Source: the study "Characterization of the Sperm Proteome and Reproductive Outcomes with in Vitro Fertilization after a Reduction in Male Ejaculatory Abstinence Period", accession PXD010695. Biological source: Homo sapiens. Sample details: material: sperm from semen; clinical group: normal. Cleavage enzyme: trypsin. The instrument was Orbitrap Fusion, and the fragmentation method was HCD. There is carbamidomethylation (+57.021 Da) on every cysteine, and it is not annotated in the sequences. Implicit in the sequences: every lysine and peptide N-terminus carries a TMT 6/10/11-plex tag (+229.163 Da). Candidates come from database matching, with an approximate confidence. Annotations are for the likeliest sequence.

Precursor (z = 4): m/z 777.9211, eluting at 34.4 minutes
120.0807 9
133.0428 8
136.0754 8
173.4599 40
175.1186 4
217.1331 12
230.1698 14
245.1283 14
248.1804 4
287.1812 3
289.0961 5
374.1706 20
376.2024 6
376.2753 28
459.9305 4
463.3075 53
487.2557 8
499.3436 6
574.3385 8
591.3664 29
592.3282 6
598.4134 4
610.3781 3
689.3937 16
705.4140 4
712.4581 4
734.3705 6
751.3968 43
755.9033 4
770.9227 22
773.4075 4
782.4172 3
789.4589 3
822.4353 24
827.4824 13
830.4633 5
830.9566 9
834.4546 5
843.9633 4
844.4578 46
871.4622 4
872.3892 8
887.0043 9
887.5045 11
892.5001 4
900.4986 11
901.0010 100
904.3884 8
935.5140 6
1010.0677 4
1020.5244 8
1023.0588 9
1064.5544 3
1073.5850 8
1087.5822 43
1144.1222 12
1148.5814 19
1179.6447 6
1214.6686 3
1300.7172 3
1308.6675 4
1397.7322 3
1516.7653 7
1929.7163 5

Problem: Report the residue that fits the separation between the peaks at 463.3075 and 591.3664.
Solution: A residue mass of 128.0586, that of glutamine (Q), matches the observed gap of 128.0589.

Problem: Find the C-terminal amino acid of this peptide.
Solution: That is lysine (K).

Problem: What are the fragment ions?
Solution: 376.28 -> y1, 463.31 -> y2, 591.37 -> y3, 751.40 -> y4, 376.20 -> y4^2, 822.44 -> y5, 935.51 -> y6, 1064.55 -> y7, 592.33 -> b3, 705.41 -> b4, 834.45 -> b5, 1020.52 -> b7, 689.39 -> b8^2, 770.92 -> b9^2, 844.46 -> b10^2, 901.00 -> b11^2, 1023.06 -> b13^2, 1087.58 -> b14^2, 1144.12 -> b15^2, 1179.64 -> b16^2, 574.34 -> y3-NH3, 287.18 -> y3-H2O^2, 734.37 -> y4-NH3, 217.13 -> internal PF-CO, 245.13 -> internal PF, 289.10 -> internal CQ, 374.17 -> internal PFE, 487.26 -> internal LPFE, 120.08 -> imm(F), 133.04 -> imm(C(cam)), 136.08 -> imm(Y), 230.17 -> tag ion

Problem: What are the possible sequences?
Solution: TNFIEADKYFLPFELACQSK (confidence 0.99)

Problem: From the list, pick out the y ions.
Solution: y1, y2, y3, y4, y5, y6 and y7.

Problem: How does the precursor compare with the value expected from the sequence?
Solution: The mass error is -1.8 ppm, as the calculated m/z is 777.9225.